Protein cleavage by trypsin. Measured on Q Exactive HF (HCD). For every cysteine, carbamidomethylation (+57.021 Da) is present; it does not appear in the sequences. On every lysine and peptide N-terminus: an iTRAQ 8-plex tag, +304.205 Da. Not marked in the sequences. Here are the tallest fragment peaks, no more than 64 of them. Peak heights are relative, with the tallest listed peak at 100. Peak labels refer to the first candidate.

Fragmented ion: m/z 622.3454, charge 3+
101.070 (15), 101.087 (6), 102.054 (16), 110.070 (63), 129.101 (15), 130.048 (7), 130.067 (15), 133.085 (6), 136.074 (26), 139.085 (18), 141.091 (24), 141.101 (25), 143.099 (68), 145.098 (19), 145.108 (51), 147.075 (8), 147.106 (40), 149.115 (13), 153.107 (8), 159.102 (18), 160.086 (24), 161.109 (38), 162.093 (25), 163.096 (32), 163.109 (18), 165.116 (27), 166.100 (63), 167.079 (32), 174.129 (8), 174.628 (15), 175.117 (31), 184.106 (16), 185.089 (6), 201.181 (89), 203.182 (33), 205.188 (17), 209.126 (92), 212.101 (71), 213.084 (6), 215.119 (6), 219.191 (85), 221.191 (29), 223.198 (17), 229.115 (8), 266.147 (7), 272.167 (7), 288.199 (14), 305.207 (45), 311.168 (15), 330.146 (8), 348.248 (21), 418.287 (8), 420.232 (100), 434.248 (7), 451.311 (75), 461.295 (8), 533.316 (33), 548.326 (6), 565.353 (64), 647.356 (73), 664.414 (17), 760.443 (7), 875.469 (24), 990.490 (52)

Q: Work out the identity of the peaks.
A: 451.311: y1; 565.353: y2; 664.414: y3; 420.232: b1; 533.316: b2; 647.356: b3; 760.443: b4; 875.469: b5; 990.490: b6; 548.326: y2-NH3; 311.168: internal PNV; 305.207: whole tag

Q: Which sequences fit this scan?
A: DLNLDDPNVNK, 99%

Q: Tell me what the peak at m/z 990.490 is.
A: The signal at m/z 990.490 is annotated b6: the first 6 residues (DLNLDD), charge 1+.

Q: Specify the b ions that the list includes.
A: b1, b2, b3, b4, b5 and b6.

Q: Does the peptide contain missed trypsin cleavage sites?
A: The peptide contains none.